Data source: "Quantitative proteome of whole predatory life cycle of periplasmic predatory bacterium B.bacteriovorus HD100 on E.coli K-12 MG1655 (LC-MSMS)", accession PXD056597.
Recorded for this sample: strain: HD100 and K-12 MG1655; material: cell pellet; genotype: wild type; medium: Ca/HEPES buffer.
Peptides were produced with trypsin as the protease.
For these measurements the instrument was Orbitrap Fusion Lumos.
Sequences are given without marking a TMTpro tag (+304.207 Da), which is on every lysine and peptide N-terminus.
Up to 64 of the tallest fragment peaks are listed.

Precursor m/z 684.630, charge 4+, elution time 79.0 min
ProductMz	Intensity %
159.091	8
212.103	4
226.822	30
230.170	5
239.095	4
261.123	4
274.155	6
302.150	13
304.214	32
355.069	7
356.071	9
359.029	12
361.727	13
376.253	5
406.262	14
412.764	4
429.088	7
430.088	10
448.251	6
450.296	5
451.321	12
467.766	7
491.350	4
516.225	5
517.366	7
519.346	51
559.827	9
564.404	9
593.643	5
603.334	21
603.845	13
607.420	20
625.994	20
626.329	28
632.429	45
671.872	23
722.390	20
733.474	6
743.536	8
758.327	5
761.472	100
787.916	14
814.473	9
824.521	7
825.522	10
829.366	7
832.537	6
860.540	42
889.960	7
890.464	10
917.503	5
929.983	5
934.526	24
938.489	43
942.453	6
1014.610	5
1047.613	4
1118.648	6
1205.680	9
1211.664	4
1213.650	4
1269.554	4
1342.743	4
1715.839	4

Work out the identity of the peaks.
302.150 = internal-PGF; 304.214 = y2^2; 361.727 = y3^2; 406.262 = b1; 448.251 = y9^3; 467.766 = y5^2; 491.350 = a2; 519.346 = b2; 559.827 = y7^2; 593.643 = y13^3; 607.420 = y2; 625.994 = y14^3; 626.329 = y14^3 13C; 632.429 = b3; 671.872 = y9^2; 722.390 = y10^2; 733.474 = a4; 761.472 = b4; 787.916 = y11^2; 860.540 = b5; 889.960 = y13^2; 890.464 = y13^2 13C; 917.503 = y5-NH3; 929.983 = y14-NH3^2; 934.526 = y5; 938.489 = y14^2; 1014.610 = b7; 1047.613 = y6; 1118.648 = y7; 1205.680 = y8; 1342.743 = y9

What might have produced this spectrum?
TLIEVPGFMTHSAIPDDKR - 99%